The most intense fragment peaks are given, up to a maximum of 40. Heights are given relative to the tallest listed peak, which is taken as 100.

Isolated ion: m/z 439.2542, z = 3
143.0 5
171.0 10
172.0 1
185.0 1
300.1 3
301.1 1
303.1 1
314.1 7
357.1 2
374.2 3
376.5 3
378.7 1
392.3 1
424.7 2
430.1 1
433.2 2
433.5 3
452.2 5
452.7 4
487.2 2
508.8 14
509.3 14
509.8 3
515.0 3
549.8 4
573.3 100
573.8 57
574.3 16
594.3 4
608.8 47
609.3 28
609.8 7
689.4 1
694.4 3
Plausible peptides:
1) VAELFEARRPK: 99%
Modified residues: none
Molecular formula: C59H98N18O16
Calculated mass: 1314.7408 Da
Explained intensity: 54%
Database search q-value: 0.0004
Protein's organism: Acidithiobacillus caldus
Observed mass: 1314.741 Da
Order not shown by the fragments: F5-E6, A7-K11
Peak labels: y5²⁺ at 314.1, y7²⁺ at 452.2, y8²⁺ at 508.8, y9²⁺ at 573.3, y10²⁺ at 608.8, b2 at 171.0, b3 at 300.1, b6 at 689.4, a2 at 143.0, prec-H2O³⁺ at 433.5

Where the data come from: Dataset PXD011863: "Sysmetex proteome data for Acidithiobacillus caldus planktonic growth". Sample: Acidithiobacillus caldus. Conditions of this sample: material: planktonic cells. Proteolysis was carried out with trypsin. Spectra from LTQ Orbitrap Elite. Low-resolution MS/MS; allow 0.5 m/z on fragment masses.